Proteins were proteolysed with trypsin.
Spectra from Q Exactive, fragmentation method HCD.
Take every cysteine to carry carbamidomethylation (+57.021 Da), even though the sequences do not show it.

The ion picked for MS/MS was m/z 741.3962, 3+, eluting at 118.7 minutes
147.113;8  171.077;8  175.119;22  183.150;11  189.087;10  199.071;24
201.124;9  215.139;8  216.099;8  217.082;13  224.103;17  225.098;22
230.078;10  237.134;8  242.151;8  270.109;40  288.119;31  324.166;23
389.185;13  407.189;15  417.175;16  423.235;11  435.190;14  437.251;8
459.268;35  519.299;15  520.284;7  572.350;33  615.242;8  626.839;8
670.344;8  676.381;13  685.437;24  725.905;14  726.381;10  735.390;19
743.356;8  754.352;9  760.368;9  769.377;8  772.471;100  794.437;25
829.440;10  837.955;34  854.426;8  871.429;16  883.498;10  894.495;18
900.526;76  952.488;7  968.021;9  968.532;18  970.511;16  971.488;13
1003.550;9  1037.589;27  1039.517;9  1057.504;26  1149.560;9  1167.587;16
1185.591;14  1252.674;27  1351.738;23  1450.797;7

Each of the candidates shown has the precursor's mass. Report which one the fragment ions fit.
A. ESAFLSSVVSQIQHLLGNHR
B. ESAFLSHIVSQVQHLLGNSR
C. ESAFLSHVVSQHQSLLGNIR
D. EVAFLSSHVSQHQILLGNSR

C, i.e. ESAFLSHVVSQHQSLLGNIR. Number of matched b and y ions: 9 for A, 11 for B, 26 for C and 12 for D.

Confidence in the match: 99%
Interpreted peaks:
y7: 772.47
y8: 900.53
b3-18: 270.11
y4: 459.27
y15^2+: 837.96
y5: 572.35
b3: 288.12
y11: 1252.67
y9: 1037.59
y14^2+: 794.44
y6: 685.44
b2-18: 199.07
internal SHV: 324.17
y12: 1351.74
y1: 175.12
internal SH: 225.10
p-18^3+: 735.39
y16^2+: 894.50
b9: 970.51
b4-18: 417.18
b11-18: 1167.59
b8: 871.43
a4: 407.19
y9^2+: 519.30
b4: 435.19
b11: 1185.59
y13^2+: 725.91
y12^2+: 676.38
b2: 217.08
internal SHVV: 423.24
a2: 189.09
y8-17: 883.50
y15-17^2+: 829.44
b10-18: 1039.52
internal LS: 201.12
y17^2+: 968.02
y18^2+: 1003.55
b14-18^2+: 760.37
b7-18: 754.35
internal LSHV: 437.25
y11^2+: 626.84
b14^2+: 769.38
internal HV: 237.13
internal SQ: 216.10
y13: 1450.80
b9-18: 952.49